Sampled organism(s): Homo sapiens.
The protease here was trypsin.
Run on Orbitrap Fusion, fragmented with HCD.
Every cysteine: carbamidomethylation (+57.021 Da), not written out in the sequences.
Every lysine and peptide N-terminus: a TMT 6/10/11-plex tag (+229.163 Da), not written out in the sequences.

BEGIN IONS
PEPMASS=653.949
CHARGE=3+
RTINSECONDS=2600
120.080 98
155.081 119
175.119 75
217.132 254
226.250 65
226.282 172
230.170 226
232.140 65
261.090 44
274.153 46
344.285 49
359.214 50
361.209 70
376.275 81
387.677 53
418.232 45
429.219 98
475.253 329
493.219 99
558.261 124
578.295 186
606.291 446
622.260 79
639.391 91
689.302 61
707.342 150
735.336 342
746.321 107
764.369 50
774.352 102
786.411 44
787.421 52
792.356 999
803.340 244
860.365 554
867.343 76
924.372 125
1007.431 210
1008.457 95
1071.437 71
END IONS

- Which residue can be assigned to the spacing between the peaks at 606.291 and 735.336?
  The spacing comes out at 129.045. That corresponds to glutamate (E), residue mass 129.043.

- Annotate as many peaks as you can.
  {"120.080": "imm(F)", "155.081": "internal-GP", "175.119": "y1", "230.170": "cleaved tag", "232.140": "y2", "261.090": "internal-ME", "361.209": "b1", "418.232": "b2", "429.219": "y4-CH4SO", "475.253": "b3", "493.219": "y4", "558.261": "y5-CH4SO", "578.295": "a4", "606.291": "b4", "622.260": "y5", "689.302": "y6-CH4SO", "707.342": "a5", "735.336": "b5", "746.321": "y7-CH4SO", "774.352": "b6-H2O", "792.356": "b6", "803.340": "y8-CH4SO", "860.365": "y9-CH4SO", "867.343": "y8", "924.372": "y9", "1007.431": "y10-CH4SO", "1071.437": "y10"}

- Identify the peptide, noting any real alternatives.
  MGGMEGPFGGGMENM[+15.9949]GR, probability 99%